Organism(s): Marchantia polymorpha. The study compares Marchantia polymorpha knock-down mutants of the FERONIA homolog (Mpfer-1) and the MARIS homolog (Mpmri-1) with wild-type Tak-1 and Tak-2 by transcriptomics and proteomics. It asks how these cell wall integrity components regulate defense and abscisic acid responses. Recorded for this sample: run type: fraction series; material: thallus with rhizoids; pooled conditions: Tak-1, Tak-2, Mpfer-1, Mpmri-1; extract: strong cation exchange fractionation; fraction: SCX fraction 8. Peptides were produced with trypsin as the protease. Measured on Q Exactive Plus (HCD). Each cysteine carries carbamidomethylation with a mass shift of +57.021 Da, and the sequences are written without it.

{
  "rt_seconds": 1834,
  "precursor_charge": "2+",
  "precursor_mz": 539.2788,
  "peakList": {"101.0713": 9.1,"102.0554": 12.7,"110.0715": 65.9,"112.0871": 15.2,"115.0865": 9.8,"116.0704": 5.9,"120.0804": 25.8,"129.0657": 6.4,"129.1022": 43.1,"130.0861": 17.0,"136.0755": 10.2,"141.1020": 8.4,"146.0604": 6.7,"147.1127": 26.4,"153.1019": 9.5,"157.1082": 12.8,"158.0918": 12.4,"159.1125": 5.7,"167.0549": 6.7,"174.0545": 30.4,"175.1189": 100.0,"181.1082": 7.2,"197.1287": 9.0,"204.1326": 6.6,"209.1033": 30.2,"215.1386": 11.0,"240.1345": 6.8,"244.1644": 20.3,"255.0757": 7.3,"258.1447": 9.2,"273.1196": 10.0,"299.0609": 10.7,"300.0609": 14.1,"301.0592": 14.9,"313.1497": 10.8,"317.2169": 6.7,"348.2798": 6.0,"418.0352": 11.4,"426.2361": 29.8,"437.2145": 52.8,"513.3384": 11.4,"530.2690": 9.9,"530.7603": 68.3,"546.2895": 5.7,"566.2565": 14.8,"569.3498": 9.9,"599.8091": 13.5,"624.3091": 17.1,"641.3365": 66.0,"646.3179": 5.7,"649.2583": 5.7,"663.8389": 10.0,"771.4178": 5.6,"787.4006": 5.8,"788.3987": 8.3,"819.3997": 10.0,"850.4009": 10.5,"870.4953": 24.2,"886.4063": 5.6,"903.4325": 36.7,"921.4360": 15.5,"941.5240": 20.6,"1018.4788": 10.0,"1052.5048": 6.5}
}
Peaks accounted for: y1 +R at 175.1189, y3 +FD at 437.2145, y7 at 850.4009, y8 +A at 921.4360, b6 at 641.3365, b7 +F at 788.3987, b8 +D at 903.4325, y1-18 at 157.1082, y1-17 at 158.0918, y2-17 at 273.1196, y5-17 at 649.2583, b6-17 at 624.3091, b8-17 at 886.4063, parent-18^2 at 530.2690, parent-17^2 at 530.7603, R-17 immonium at 112.0871, F immonium at 120.0804
Sequence: RAALNDFDR
Assignment confidence: fairly high, 90%
Modifications: none
Formula: C45H72N16O15
Calculated monoisotopic mass: 1076.5363 Da
Cleavages seen: 5 of 8
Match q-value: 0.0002
Species: Marchantia polymorpha
Observed mass: 1076.543 Da